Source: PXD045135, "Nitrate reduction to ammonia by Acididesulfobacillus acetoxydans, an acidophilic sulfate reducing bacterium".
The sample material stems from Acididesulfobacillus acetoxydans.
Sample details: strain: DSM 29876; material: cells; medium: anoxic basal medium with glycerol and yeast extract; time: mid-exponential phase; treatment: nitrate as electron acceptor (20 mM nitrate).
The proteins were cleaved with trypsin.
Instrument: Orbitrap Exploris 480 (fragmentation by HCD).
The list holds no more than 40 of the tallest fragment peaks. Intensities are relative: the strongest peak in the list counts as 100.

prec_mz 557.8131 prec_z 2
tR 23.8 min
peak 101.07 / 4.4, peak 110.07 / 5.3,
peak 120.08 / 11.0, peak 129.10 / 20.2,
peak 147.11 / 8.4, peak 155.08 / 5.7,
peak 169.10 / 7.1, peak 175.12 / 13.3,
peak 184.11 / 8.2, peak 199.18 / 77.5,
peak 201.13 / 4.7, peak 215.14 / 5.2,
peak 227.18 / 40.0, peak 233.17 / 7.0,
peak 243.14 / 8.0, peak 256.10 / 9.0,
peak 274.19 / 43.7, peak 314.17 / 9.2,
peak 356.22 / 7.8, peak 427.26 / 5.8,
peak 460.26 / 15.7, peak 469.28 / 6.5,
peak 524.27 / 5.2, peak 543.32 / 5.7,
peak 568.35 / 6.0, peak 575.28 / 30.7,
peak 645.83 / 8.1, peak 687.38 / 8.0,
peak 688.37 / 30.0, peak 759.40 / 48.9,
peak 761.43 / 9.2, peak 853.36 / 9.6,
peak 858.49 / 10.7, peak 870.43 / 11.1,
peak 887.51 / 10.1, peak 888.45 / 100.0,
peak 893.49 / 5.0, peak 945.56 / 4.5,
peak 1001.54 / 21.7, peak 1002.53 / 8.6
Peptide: ILEALDADVR [firm]
Mods: none
Molecular formula: C48H83N13O17
Calculated monoisotopic mass: 1113.6030 Da
Mass error: +7.8 ppm
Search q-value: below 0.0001
From protein: Uroporphyrinogen decarboxylase (DEACI_1567, A0A8S0WN06)
Protein positions: 64-73
Observed mass: 1113.612 Da
Residues the ladder does not order: A7-D8
Peak labels: y1 = 175.12, y2 = 274.19, y4 = 460.26, y5 = 575.28, y6 = 688.37, y7 = 759.40, y8 = 888.45, y9 = 1001.54, b2 = 227.18, b3 = 356.22, b4 = 427.26, y8-H2O = 870.43, a2 = 199.18, internal-LE-CO = 215.14, internal-LE = 243.14, internal-LEA = 314.17